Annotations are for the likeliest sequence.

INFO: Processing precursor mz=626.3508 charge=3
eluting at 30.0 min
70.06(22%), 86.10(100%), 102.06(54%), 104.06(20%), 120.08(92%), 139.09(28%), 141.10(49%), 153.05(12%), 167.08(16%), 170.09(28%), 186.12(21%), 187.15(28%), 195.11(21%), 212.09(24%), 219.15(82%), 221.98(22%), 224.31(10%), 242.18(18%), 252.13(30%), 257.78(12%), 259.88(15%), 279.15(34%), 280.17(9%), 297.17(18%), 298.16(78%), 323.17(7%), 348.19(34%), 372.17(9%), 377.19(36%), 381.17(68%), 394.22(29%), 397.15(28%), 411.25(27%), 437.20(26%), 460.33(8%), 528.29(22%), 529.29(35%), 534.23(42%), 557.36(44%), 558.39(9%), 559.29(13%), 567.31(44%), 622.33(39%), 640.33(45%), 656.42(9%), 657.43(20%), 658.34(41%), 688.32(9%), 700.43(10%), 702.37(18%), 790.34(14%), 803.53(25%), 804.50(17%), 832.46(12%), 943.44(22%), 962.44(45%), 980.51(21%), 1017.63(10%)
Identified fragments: 187.15 y3^2 | 460.33 y4 | 557.36 y5 | 656.42 y6 | 803.53 y7 | 1017.63 y9 | 186.12 b2 | 279.15 b5^2 | 658.34 b6 | 242.18 y2-H2O | 297.17 b3-H2O | 640.33 b6-H2O | 943.44 b9-H2O | 372.17 EEI internal | 411.25 PSIL internal | 102.06 E immonium | 120.08 F immonium
Proposed peptides: {"GKEEITMATIFVPSILK": "99%"}
Modified residues: none
Precursor error: -3.9 ppm
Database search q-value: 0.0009

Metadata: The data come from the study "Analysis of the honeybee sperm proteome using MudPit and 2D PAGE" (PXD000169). Biological source: Apis mellifera. The study catalogues the proteins of honeybee sperm. Sperm was separated from seminal fluid of pooled ejaculates from sexually mature males and analysed by 2D PAGE with LC-MS of spots and by gel-free MudPIT. Experimental condition: material: sperm; time: adult male, 2-3 weeks after emergence; method: MudPIT, strong cation exchange then C18, Agilent QTOF. The digesting enzyme was trypsin.